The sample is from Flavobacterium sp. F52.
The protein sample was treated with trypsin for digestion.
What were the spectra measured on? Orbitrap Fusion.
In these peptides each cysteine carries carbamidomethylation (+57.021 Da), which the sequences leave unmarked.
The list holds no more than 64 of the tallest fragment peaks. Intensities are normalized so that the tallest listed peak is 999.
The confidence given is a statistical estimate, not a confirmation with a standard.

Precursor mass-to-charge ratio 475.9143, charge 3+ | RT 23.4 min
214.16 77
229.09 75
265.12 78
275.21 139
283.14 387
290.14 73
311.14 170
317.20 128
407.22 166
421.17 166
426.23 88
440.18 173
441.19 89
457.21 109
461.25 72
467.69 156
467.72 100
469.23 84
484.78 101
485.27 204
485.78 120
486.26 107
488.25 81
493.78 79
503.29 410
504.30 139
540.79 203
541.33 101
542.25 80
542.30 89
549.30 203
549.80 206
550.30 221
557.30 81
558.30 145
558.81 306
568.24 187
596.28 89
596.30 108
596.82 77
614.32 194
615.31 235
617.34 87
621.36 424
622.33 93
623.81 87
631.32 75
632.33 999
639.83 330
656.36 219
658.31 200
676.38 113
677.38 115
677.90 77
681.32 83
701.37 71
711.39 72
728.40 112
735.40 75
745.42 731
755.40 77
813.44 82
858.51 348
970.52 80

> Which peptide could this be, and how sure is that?
FYEQILENNKK, 85% or FYEQLLENNKK, 15%
Leucine and isoleucine cannot be told apart here.

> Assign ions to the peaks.
y_2 275.21 | y_4 503.29 | y_5 632.33 | y_6 745.42 | y_7 858.51 | y_8(2+) 493.78 | y_9(2+) 558.30 | y_10(2+) 639.83 | b_2 311.14 | b_3 440.18 | b_4 568.24 | b_5 681.32 | y_4-NH3 486.26 | y_5-H2O 614.32 | y_5-NH3 615.31 | y_6-NH3 728.40 | y_8-H2O(2+) 484.78 | y_8-NH3(2+) 485.27 | y_9-H2O(2+) 549.30 | a_2 283.14 | int. YEQ 421.17 | y_9-H2O(2+)+i 549.80 | y_9-H2O(2+)+2i 550.30

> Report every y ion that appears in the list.
y2, y4, y5, y6, y7, y8, y9 and y10.

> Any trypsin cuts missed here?
1 (after K10).

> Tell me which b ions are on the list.
b2, b3, b4 and b5.

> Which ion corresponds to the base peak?
It is y_5 at m/z 632.33: the last 5 residues (ENNKK), charge 1+.